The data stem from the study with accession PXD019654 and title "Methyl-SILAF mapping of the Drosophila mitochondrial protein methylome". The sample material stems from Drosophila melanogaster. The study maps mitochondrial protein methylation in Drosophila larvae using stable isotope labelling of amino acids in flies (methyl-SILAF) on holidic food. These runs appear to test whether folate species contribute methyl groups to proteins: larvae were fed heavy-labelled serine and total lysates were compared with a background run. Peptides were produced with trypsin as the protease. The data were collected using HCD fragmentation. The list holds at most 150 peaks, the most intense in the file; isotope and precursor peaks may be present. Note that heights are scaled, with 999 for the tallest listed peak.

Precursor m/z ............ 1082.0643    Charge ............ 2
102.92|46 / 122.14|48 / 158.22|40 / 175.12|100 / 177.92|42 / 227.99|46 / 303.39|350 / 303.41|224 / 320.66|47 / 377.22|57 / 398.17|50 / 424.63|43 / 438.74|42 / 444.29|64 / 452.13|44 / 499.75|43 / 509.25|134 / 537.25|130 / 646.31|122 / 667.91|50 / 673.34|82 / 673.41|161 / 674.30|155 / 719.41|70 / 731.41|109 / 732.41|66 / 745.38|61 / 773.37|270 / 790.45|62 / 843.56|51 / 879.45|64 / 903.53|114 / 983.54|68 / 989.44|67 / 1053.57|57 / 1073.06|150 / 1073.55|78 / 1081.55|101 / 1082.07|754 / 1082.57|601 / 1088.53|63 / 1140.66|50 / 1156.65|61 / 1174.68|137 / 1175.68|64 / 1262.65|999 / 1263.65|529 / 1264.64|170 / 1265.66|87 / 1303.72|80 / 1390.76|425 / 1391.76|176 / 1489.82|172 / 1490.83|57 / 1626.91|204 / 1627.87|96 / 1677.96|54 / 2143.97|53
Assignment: VQDGHHVSEGTILATQLTTR
Match confidence: very high, 99%
Next best: none
PTMs: none | Explained intensity: 48% | Bond coverage: 10 of 19 | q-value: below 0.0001 | Observed mass: 2162.114 Da
Fragment annotation:
1082.07  precursor 2+
1082.57  precursor 2+ M+1
1390.76  y13
773.37  b7
1391.76  y13 M+1
1489.82  y14
674.30  b6
1073.06  precursor-H2O 2+
1174.68  y11
509.25  a5
537.25  b5
646.31  a6
903.53  y8
175.12  y1
1303.72  y12
1073.55  precursor-NH3 2+
719.41  y6
989.44  b9
1175.68  y11 M+1
790.45  y7
745.38  a7
1490.83  y14 M+1
377.22  y3